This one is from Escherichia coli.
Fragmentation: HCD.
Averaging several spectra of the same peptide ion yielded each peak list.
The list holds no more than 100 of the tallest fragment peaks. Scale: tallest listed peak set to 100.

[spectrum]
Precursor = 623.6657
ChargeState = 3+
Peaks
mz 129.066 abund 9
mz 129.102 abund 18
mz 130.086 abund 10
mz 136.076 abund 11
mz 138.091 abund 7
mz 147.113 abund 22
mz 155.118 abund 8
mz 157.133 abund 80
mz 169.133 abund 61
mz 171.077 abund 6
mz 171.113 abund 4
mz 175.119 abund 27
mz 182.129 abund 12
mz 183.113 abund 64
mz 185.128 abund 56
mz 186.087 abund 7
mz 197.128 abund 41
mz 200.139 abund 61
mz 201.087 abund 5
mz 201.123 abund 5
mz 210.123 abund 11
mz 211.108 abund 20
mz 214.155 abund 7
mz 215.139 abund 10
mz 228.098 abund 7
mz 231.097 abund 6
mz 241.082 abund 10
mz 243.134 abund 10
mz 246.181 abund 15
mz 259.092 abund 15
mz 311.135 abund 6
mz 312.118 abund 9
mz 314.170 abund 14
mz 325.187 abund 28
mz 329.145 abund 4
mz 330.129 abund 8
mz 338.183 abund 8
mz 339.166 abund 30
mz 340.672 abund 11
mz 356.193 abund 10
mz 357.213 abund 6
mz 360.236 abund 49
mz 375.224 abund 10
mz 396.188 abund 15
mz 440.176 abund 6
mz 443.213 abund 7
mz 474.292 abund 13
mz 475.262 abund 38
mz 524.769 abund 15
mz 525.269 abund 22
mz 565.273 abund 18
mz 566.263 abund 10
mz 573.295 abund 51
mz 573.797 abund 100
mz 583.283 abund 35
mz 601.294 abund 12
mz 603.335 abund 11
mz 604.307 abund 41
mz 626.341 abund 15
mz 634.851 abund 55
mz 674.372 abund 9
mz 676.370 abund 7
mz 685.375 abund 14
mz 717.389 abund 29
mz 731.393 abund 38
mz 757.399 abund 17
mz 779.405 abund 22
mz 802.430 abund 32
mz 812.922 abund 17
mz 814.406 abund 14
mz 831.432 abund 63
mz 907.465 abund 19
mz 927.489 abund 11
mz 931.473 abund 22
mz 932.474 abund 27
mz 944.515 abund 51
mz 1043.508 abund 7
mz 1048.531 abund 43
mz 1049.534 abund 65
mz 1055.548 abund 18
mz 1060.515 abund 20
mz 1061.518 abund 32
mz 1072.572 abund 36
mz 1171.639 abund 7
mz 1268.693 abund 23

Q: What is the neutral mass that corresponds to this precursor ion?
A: 1867.975 Da, obtained as 3 × (m/z − 1.00728).

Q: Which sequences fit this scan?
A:
- QVQGSTPVQLNLEN(+0.98)GKR | very strong, 99%

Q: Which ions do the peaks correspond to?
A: 175.12 is y1, 360.24 is y3, 475.26 is y4, 604.31 is y5, 717.39 is y6, 831.43 is y7, 944.52 is y8, 1072.57 is y9, 1171.64 is y10, 1268.69 is y11, 634.85 is y11^2, 685.38 is y12^2, 757.40 is y14^2, 356.19 is b3, 601.29 is b6, 814.41 is y7-NH3, 927.49 is y8-NH3, 1055.55 is y9-NH3, 626.34 is y11-NH3^2, 676.37 is y12-H2O^2, 812.92 is y15-NH3^2, 210.12 is b2-H2O, 211.11 is b2-NH3, 338.18 is b3-H2O, 339.17 is b3-NH3, 396.19 is b4-NH3, 583.28 is b6-H2O, 779.41 is b8-H2O, 907.47 is b9-H2O, 200.14 is a2, 573.30 is a6, 169.13 is internal-PV-CO, 186.09 is internal-QG, 197.13 is internal-PV, 215.14 is internal-LE-CO, 243.13 is internal-LE, 325.19 is internal-PVQ

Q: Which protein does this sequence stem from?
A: Multidrug resistance protein MdtE (mdtE, P37636), residues 233 to 249.

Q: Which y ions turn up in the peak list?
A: y1, y3, y4, y5, y6, y7, y8, y9, y10, y11, y12 and y14.